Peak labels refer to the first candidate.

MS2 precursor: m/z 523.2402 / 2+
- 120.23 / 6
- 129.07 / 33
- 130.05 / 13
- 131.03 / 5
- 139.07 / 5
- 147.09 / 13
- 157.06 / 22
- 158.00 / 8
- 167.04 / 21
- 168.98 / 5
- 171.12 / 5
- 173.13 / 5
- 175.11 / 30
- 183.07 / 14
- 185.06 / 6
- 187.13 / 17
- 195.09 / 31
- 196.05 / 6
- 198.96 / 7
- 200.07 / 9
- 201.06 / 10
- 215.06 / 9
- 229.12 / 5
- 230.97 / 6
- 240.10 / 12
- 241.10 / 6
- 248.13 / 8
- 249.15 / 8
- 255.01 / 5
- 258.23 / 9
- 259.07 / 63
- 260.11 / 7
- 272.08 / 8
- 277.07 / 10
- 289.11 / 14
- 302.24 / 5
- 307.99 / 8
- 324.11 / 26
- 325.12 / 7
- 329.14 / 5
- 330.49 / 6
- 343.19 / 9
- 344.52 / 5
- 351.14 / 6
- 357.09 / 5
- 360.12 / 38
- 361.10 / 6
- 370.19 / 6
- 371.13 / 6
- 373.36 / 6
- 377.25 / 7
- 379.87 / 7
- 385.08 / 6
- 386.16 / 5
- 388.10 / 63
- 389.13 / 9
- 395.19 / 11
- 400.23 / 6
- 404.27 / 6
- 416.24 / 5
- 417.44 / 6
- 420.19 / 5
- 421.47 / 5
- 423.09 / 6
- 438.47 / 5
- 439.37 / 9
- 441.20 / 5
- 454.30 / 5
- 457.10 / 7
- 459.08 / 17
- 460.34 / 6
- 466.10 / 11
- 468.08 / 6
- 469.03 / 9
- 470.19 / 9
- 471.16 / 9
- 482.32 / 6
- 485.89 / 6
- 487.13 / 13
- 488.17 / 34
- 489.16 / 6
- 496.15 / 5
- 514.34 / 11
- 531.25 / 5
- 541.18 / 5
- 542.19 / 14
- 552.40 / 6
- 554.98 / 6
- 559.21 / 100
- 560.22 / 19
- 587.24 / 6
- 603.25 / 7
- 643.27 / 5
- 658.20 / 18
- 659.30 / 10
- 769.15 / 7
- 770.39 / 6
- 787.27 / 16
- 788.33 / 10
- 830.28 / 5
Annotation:
* 175.11 = y1
* 289.11 = y2
* 360.12 = y3
* 488.17 = y4
* 559.21 = y5
* 787.27 = y7
* 259.07 = b2
* 388.10 = b3
* 487.13 = b4
* 157.06 = y1-H2O
* 272.08 = y2-NH3
* 542.19 = y5-NH3
* 469.03 = b4-H2O
* 230.97 = a2
* 470.19 = b4-NH3 or y4-H2O
* 658.20 = y6 or a6
* 514.34 = p-H2O++
* 361.10 = y3 iso1
* 389.13 = b3 iso1
* 489.16 = y4 iso1
* 560.22 = y5 iso1
* 788.33 = y7 iso1
First choice: [-17.0265]-QM[+15.9949]EVAQANR (confidence 99%)
Monoisotopic mass: 1044.4658 Da | Order not fixed by the main ion series: Q1-M2

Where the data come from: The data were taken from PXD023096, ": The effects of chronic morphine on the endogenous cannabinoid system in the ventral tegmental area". Sample source (organism): Rattus norvegicus. The sample: strain: Sprague Dawley; material: ventral tegmental area tissue; extract: RIPA lysate, SDS-PAGE in-gel trypsin digest. Source instrument: Orbitrap Fusion Lumos. Expect fragment mass errors of up to 0.5 m/z.